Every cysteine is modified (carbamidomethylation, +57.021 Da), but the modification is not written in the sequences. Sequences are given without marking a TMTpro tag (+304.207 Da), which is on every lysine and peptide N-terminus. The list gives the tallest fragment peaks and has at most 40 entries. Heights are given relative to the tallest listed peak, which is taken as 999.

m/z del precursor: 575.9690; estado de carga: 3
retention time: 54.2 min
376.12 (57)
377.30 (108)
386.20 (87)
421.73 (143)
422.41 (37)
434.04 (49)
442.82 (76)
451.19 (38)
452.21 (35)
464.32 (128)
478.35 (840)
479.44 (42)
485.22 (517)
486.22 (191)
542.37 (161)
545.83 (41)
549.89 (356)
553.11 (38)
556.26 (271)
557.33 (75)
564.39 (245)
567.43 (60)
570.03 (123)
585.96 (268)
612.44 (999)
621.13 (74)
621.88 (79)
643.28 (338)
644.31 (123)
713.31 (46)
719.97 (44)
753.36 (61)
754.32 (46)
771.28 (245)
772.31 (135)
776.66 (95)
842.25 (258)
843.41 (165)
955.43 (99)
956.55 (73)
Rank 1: FTCEIQSAPNVR
Estimated confidence: very strong
Alternative assignments: n/a
Molecular formula: C68[13C]7H121N19[15N]2O23S; Monoisotopic mass: 1724.8840 Da; Mass error: +0.7 ppm; Cleavages seen: 7 of 11; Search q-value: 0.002; Protein: Titin (TTN, Q8WZ42); Organism: Homo sapiens
Annotation:
376.12 (57) [?]
377.30 (108) [y7-H2O 2+]
386.20 (87) [y7 2+]
421.73 (143) [b4 2+]
422.41 (37) [?]
434.04 (49) [?]
442.82 (76) [y8 2+]
451.19 (38) [?]
452.21 (35) [?]
464.32 (128) [?]
478.35 (840) [b5 2+]
479.44 (42) [?]
485.22 (517) [y4]
486.22 (191) [y4 isotope]
542.37 (161) [b6 2+]
545.83 (41) [?]
549.89 (356) [?]
553.11 (38) [?]
556.26 (271) [y5]
557.33 (75) [y5 isotope]
564.39 (245) [?]
567.43 (60) [?]
570.03 (123) [precursor-H2O 3+]
585.96 (268) [b7 2+]
612.44 (999) [b8-H2O 2+]
621.13 (74) [?]
621.88 (79) [?]
643.28 (338) [y6]
644.31 (123) [y6 isotope]
713.31 (46) [b3]
719.97 (44) [?]
753.36 (61) [y7-H2O]
754.32 (46) [?]
771.28 (245) [y7]
772.31 (135) [y7 isotope]
776.66 (95) [b11 2+]
842.25 (258) [b4]
843.41 (165) [b4 isotope]
955.43 (99) [b5]
956.55 (73) [b5 isotope]

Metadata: Organism(s): Homo sapiens. Protease: trypsin. Fragmentation was carried out by CID, with Orbitrap Fusion Lumos as the instrument. MS2 resolution: low (0.5 m/z tolerance).